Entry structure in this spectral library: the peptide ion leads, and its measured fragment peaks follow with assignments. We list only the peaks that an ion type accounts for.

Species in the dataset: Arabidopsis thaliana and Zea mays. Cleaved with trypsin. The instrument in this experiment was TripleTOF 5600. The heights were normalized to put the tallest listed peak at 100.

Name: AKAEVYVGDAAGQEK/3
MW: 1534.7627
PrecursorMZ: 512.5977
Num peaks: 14
136.096 7 b3^2
276.156 6 y2
461.233 37 y4
463.221 9 AEVY internal
499.296 22 b5
532.271 37 y5
603.309 24 y6
662.347 69 b6
718.321 13 y7
761.422 14 b7
775.372 100 y8
818.443 6 b8
933.458 17 b9
1004.483 7 b10
Match confidence: 0.99